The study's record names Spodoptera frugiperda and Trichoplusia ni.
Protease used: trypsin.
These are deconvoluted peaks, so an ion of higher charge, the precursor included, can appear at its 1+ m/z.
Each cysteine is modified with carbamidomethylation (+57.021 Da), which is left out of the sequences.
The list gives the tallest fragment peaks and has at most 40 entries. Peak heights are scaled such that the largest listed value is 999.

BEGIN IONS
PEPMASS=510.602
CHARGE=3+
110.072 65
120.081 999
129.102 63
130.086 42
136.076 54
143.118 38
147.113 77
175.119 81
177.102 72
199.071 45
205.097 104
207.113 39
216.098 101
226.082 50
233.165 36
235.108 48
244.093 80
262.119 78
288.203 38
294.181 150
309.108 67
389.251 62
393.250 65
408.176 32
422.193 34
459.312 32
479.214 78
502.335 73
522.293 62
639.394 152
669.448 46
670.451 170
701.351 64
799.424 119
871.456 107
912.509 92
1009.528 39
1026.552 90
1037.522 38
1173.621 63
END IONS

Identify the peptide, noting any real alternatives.
NEIFNLCHLTLR
Estimated probability: 99%

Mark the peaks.
  110.072 H immonium
  120.081 F immonium
  175.119 y_1
  216.098 a_2
  226.082 b_2-H2O
  244.093 b_2
  262.119 FN internal
  288.203 y_2
  389.251 y_3
  502.335 y_4
  639.394 y_5
  799.424 y_6
  912.509 y_7
  1009.528 y_8-NH3
  1026.552 y_8
  1173.621 y_9

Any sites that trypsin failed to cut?
None.

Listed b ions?
b2.

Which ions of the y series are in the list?
y1, y2, y3, y4, y5, y6, y7, y8 and y9.

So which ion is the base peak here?
At m/z 120.081 the ion is F immonium, which denotes the immonium ion of phenylalanine.